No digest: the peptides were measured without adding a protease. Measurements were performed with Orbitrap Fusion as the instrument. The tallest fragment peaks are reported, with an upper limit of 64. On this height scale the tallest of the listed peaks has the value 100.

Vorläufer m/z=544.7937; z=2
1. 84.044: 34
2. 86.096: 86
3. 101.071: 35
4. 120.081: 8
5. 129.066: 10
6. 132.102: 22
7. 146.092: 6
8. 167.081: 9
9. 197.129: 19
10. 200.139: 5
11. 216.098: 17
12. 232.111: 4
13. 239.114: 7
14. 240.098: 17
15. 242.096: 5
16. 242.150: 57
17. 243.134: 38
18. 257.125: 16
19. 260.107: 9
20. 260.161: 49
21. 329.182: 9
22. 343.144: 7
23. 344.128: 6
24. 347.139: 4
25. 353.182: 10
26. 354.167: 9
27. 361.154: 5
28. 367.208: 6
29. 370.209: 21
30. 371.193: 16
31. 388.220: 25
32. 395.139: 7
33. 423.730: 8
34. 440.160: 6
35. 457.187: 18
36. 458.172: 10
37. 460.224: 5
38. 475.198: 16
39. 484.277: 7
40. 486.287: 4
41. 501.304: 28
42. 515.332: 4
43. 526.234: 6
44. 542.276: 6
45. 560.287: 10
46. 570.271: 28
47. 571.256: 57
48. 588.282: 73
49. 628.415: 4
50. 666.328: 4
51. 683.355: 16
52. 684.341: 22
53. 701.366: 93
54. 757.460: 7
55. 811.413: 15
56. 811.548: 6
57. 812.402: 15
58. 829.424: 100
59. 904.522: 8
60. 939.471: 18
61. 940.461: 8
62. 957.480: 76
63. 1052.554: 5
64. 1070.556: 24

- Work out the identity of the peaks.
  b(7) 829.42
b(6) 701.37
L/I immonium 86.10
b(8) 957.48
b(5) 588.28
b(5)-NH3 571.26
y(2)-H2O 242.15
y(2) 260.16
y(2)-NH3 243.13
a(1) 101.07
Q-NH3 immonium 84.04
y(4) 501.30
b(5)-H2O 570.27
y(3) 388.22
y(1) 132.10
b(6)-NH3 684.34
y(3)-H2O 370.21
b(4)-H2O 457.19
b(8)-H2O 939.47
internal TN 216.10
internal QQ 257.13
b(6)-H2O 683.36
y(3)-NH3 371.19
b(4) 475.20
b(7)-NH3 812.40
b(7)-H2O 811.41
b(4)-NH3 458.17
a(5) 560.29
internal TNI 329.18
b(2) 260.11
b(8)-NH3 940.46
y(4)-NH3 484.28
b(3)-H2O 343.14
b(3)-NH3 344.13
internal MTNI 460.22
b(3) 361.15
b(2)-H2O 242.10
internal MTN 347.14
a(2) 232.11

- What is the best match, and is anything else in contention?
  QMTNILQQI (prob. 99%)

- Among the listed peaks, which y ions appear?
  y1, y2, y3 and y4.

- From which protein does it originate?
  RING finger protein 214 (RNF214, Q8ND24), residues 573 to 581.

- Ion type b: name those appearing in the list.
  b2, b3, b4, b5, b6, b7 and b8.

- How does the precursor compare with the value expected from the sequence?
  Theory gives m/z 544.7921; the error is then +3.0 ppm.